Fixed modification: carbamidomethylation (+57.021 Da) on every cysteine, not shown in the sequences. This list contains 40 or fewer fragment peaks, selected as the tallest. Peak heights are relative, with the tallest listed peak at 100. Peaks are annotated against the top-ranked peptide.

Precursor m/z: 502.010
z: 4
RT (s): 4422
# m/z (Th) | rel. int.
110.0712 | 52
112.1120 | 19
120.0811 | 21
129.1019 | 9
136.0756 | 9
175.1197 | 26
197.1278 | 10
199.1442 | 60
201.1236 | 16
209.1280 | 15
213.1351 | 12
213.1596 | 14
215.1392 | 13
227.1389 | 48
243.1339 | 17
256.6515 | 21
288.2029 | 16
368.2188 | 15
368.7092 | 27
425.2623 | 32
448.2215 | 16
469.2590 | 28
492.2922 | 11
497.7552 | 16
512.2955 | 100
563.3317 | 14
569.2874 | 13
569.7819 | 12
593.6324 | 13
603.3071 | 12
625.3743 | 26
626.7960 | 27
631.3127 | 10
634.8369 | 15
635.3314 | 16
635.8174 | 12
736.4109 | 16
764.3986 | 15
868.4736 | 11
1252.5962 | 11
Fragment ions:
175.12 y1 +R
288.20 y2 +L
425.26 y3 +H
213.14 y3(2+)
512.30 y4 +S
256.65 y4(2+)
625.37 y5 +L
209.13 y5(3+)
868.47 y7 +DQ
634.84 y11(2+)
593.63 y15(3+)
227.14 b2 +(+26)-IS
469.26 b4 +IE
448.22 b8(2+)
569.29 b10(2+) +LE
1252.60 b11 +D
626.80 b11(2+)
736.41 y6-NH3
368.22 y6-H2O(2+)
368.71 y6-NH3(2+)
112.11 a1
199.14 a2
497.76 precursor-NH3(4+)
197.13 internal TL-H2O
201.12 internal SI
215.14 internal TL
243.13 internal IE
110.07 imm(H)
Peptide call: (+26)-ISIEMHGTLEDQLSHLR
Posterior probability: 0.85
Lower-ranked matches: another sequence or form, probability 0.15
Backbone bonds with an ion: 11 of 16

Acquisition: Taxon: Mus musculus. Sample details: material: primary myoblasts; genotype: floxed control (Tnf flox); time: 2 days differentiation; extract: nuclear protein fraction. Enzyme: trypsin. Fragmentation: HCD; instrument: Orbitrap Exploris 480.